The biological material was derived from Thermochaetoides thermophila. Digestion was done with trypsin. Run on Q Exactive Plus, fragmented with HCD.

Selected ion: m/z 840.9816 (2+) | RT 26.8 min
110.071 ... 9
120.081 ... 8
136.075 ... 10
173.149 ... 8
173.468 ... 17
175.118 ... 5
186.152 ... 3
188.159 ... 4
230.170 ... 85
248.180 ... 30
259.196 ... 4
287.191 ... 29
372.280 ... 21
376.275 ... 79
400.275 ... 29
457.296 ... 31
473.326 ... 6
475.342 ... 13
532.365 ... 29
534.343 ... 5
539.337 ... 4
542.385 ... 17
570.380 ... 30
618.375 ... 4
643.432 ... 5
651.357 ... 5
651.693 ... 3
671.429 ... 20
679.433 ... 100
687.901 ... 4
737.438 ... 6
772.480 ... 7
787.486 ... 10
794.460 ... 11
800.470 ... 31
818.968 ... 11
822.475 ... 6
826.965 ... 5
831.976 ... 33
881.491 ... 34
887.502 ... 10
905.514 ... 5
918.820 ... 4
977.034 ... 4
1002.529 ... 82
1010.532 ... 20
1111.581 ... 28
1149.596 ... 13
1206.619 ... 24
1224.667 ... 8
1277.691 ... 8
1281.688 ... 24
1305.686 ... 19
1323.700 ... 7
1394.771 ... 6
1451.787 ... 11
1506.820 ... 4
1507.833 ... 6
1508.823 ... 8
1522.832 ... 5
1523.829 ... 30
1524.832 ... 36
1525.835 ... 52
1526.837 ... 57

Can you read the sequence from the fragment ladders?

Converting the precursor at m/z 840.9816 (2+) to neutral mass gives 1679.949 Da.

In the y series, reading runs from the C-terminus and begins at water plus a proton (19.018):
y1 376.275: +357.257 = K(+229.16)
y2 475.342: +99.067 = V
y3 532.365: +57.023 = G
y4 679.433: +147.068 = F
y5 794.460: +115.027 = D
y6 881.491: +87.031 = S
y7 1010.532: +129.041 = E
y8 1111.581: +101.049 = T
y9 1224.667: +113.086 = L/I
y10 1281.688: +57.021 = G
y11 1394.771: +113.083 = L/I
From the last y ion to the intact peptide (MH+): 286.18 = G with the terminal +229.16

The b series is read from the N-terminus and starts from a proton (1.007):
b1 287.191: +286.184 = G with the terminal +229.16
b2 400.275: +113.084 = L/I
b3 457.296: +57.021 = G
b4 570.380: +113.084 = L/I
b5 671.429: +101.049 = T
b6 800.470: +129.041 = E
b7 887.502: +87.032 = S
b8 1002.529: +115.027 = D
b9 1149.596: +147.067 = F
b10 1206.619: +57.023 = G
b11 1305.686: +99.067 = V
Gap between the last b ion and the whole peptide (MH+, less water): 357.26 = K(+229.16)

Assigned peptide [TMT6plex]-GLGLTESDFGVK[TMT6plex], theoretical mass 1679.950 Da. Note that the steps do not separate L from I.

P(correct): 99%
What each peak is:
  376.275 y1
  475.342 y2
  532.365 y3
  679.433 y4
  794.460 y5
  881.491 y6
  1010.532 y7
  1111.581 y8
  1224.667 y9
  1281.688 y10
  1394.771 y11
  287.191 b1
  400.275 b2
  457.296 b3
  570.380 b4
  671.429 b5
  800.470 b6
  887.502 b7
  1002.529 b8
  1149.596 b9
  1206.619 b10
  1305.686 b11
  259.196 a1
  372.280 a2
  542.385 a4
  643.432 a5
  772.480 a6
  1277.691 a11
  831.976 prec-H2O^2+
  120.081 imm. F
  230.170 intact tag